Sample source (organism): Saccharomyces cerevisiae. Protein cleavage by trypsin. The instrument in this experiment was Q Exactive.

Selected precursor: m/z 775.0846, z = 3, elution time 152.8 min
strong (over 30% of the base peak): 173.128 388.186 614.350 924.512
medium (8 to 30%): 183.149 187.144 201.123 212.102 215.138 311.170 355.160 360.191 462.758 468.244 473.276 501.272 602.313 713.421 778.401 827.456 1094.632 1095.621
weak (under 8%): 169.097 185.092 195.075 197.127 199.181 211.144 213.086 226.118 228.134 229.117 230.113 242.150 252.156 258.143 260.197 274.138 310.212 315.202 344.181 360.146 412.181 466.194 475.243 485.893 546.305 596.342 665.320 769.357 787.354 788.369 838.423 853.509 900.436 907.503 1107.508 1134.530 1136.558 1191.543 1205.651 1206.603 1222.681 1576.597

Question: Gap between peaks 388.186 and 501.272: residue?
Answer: Observed difference: 113.086. Matching residue: leucine or isoleucine (L/I). Residue mass: 113.084.

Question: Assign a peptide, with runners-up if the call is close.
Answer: {"[Gln->pyro-Glu]-QYLITQNGSIQGLPNVPQELK": "99%"}

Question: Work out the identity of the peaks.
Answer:
m/z 173.128: internal-SI-28
m/z 183.149: internal-LP-28
m/z 187.144: internal-IT-28
m/z 197.127: internal-VP
m/z 201.123: internal-SI
m/z 211.144: internal-LP
m/z 212.102: internal-PN
m/z 215.138: internal-IT
m/z 226.118: internal-PQ
m/z 230.113: internal-TQ
m/z 242.150: internal-IQ
m/z 258.143: internal-GSI
m/z 260.197: y(2)
m/z 311.170: internal-PNV
m/z 355.160: internal-PQE
m/z 360.191: a(3)
m/z 388.186: b(3)
m/z 462.758: y(8)^2
m/z 468.244: internal-PQEL
m/z 473.276: a(4)
m/z 501.272: b(4)
m/z 596.342: y(5)-18
m/z 602.313: b(5)
m/z 614.350: y(5)
m/z 665.320: internal-PNVPQE
m/z 713.421: y(6)
m/z 827.456: y(7)
m/z 907.503: y(8)-17
m/z 924.512: y(8)
m/z 1094.632: y(10)
m/z 1205.651: y(11)-17
m/z 1222.681: y(11)

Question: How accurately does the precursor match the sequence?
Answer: Theoretical m/z = 775.0813, thus error = +4.3 ppm.

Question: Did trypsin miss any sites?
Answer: Zero missed sites.

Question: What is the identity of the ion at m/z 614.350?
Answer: m/z 614.350 is assigned as y(5), that is, the last 5 residues (PQELK), charge 1+.